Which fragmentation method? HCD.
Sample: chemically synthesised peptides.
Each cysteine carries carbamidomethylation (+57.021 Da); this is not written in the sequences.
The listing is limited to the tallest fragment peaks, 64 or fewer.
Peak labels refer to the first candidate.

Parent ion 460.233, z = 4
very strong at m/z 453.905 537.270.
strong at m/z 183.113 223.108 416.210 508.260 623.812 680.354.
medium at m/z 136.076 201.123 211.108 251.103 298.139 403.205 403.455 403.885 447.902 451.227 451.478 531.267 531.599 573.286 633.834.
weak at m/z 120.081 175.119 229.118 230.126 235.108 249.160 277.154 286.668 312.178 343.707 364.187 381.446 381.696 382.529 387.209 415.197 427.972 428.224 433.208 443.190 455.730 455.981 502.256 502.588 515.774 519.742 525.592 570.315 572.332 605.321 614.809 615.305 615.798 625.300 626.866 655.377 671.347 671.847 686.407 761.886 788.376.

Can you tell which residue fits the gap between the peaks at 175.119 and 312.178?
The spacing of 137.059 matches histidine (H), whose residue mass is 137.059.

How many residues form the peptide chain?
It has 15 residues.

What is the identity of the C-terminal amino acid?
Arginine, R.

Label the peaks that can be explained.
175.119 y1; 312.178 y2; 230.126 y3²⁺; 572.332 y4; 286.668 y4²⁺; 387.209 y6²⁺; 515.774 y8²⁺; 573.286 y9²⁺; 382.529 y9³⁺; 623.812 y10²⁺; 416.210 y10³⁺; 680.354 y11²⁺; 453.905 y11³⁺; 761.886 y12²⁺; 508.260 y12³⁺; 381.446 y12⁴⁺; 537.270 y13³⁺; 403.205 y13⁴⁺; 427.972 y14⁴⁺; 229.118 b2; 614.809 y10-H2O²⁺; 615.305 y10-NH3²⁺; 671.347 y11-H2O²⁺; 671.847 y11-NH3²⁺; 211.108 b2-H2O; 298.139 b3-H2O; 201.123 a2; 455.730 precursor-H2O⁴⁺; 223.108 int SY-CO; 249.160 int YL-CO; 251.103 int SY; 277.154 int YL; 364.187 int SYL; 120.081 Imm-F; 136.076 Imm-Y; 381.696 y12⁴⁺ M+1; 403.455 y13⁴⁺ M+1; 428.224 y14⁴⁺ M+1; 455.981 precursor-H2O⁴⁺ M+1

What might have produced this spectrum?
EVSYLTDKENSLFHR (prob. 0.99)